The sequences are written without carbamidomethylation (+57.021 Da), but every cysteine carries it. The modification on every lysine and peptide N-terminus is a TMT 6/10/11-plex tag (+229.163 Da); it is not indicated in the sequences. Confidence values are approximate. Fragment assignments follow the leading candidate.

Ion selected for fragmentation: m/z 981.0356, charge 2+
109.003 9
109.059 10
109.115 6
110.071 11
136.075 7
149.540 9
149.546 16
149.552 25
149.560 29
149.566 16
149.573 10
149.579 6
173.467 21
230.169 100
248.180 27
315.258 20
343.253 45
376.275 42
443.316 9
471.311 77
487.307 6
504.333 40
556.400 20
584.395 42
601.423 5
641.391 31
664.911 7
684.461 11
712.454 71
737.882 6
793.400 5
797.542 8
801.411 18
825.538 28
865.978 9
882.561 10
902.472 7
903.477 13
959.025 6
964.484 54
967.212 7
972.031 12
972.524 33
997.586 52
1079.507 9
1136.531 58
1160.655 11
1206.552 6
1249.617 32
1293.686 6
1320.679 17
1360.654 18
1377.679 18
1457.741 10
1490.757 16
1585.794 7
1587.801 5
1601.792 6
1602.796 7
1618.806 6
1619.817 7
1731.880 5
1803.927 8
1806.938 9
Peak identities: 376.275 is y1 | 504.333 is y2 | 641.391 is y3 | 964.484 is y5 | 1079.507 is y6 | 1136.531 is y7 | 1249.617 is y8 | 1377.679 is y9 | 1490.757 is y10 | 1618.806 is y11 | 343.253 is b1 | 471.311 is b2 | 584.395 is b3 | 712.454 is b4 | 825.538 is b5 | 882.561 is b6 | 997.586 is b7 | 1160.655 is b8 | 1320.679 is b9 | 1457.741 is b10 | 1585.794 is b11 | 793.400 is b11++ | 487.307 is y2-NH3 | 1360.654 is y9-NH3 | 1601.792 is y11-NH3 | 315.258 is a1 | 443.316 is a2 | 556.400 is a3 | 684.461 is a4 | 797.542 is a5 | 972.031 is precursor-H2O++ | 972.524 is precursor-NH3++ | 110.071 is Imm-H | 136.075 is Imm-Y | 230.169 is intact tag | 1602.796 is y11-NH3 M+1 | 1619.817 is y11 M+1
Likeliest peptide: LQIQIGDYCHQK (confident, 99%)
Mods: only the fixed ones | Theoretical neutral mass: 1960.0606 Da | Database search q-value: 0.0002

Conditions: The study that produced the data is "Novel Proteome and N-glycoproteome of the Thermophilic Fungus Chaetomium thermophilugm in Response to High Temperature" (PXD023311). Sample species: Thermochaetoides thermophila. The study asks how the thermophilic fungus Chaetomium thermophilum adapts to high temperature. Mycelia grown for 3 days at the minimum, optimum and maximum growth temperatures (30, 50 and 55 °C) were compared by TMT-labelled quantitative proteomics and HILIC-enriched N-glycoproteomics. The digesting enzyme was trypsin. Instrument and fragmentation method: Q Exactive Plus, HCD.